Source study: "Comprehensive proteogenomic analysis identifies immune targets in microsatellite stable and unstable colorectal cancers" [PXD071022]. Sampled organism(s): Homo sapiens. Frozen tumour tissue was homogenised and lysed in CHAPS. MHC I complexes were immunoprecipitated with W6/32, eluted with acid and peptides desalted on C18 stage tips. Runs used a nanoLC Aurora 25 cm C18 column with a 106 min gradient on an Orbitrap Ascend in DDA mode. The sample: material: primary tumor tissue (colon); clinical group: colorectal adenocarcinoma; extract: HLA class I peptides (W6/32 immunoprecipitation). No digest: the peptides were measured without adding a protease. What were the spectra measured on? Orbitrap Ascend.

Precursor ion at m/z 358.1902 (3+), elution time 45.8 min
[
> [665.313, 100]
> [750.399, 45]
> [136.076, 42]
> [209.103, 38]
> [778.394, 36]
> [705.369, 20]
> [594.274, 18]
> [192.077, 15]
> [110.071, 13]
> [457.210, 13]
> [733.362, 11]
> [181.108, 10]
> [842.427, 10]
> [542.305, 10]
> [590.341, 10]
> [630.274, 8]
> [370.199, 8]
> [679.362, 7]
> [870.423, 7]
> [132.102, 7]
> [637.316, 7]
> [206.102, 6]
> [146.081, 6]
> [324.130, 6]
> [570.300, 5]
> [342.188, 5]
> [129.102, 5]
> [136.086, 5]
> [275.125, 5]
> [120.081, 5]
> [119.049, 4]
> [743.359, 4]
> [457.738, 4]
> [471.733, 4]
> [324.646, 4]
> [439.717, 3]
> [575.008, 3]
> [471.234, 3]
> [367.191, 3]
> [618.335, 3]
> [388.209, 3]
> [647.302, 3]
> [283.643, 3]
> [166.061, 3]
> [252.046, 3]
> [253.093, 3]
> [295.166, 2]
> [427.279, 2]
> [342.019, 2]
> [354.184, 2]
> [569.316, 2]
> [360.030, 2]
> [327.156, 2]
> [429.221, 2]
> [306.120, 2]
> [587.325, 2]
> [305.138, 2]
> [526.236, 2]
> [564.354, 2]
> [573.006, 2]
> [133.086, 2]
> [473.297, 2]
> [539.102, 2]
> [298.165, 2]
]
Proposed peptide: AHDGQRIYI
Posterior probability: 99%
Mods: none
Molecular formula: C47H73N15O14
Theoretical neutral mass: 1071.5461 Da
Precursor error: +2.4 ppm
Explained intensity: 57%
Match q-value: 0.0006
Protein's organism: Homo sapiens
Residues the ladder does not order: A1-H2, G4-Q5
Peak annotations:
[
> [665.313, 100] = b_6
> [750.399, 45] = a_7
> [136.076, 42] = imm(Y)
> [209.103, 38] = b_2
> [778.394, 36] = b_7
> [705.369, 20] = ?
> [594.274, 18] = ?
> [192.077, 15] = ?
> [110.071, 13] = imm(H)
> [457.210, 13] = ?
> [733.362, 11] = ?
> [181.108, 10] = a_2
> [842.427, 10] = ?
> [542.305, 10] = ?
> [590.341, 10] = ?
> [630.274, 8] = ?
> [370.199, 8] = ?
> [679.362, 7] = ?
> [870.423, 7] = ?
> [132.102, 7] = y_1
> [637.316, 7] = a_6
> [206.102, 6] = ?
> [146.081, 6] = ?
> [324.130, 6] = b_3
> [570.300, 5] = ?
> [342.188, 5] = internal GQR
> [129.102, 5] = ?
> [136.086, 5] = ?
> [275.125, 5] = ?
> [120.081, 5] = ?
> [119.049, 4] = ?
> [743.359, 4] = ?
> [457.738, 4] = ?
> [471.733, 4] = ?
> [324.646, 4] = b_6-NH3^2
> [439.717, 3] = ?
> [575.008, 3] = ?
> [471.234, 3] = b_8^2
> [367.191, 3] = ?
> [618.335, 3] = ?
> [388.209, 3] = ?
> [647.302, 3] = b_6-H2O
> [283.643, 3] = ?
> [166.061, 3] = ?
> [252.046, 3] = ?
> [253.093, 3] = internal HD
> [295.166, 2] = y_2
> [427.279, 2] = ?
> [342.019, 2] = ?
> [354.184, 2] = ?
> [569.316, 2] = ?
> [360.030, 2] = ?
> [327.156, 2] = ?
> [429.221, 2] = ?
> [306.120, 2] = b_3-H2O
> [587.325, 2] = ?
> [305.138, 2] = ?
> [526.236, 2] = ?
> [564.354, 2] = y_4
> [573.006, 2] = ?
> [133.086, 2] = ?
> [473.297, 2] = ?
> [539.102, 2] = ?
> [298.165, 2] = ?
]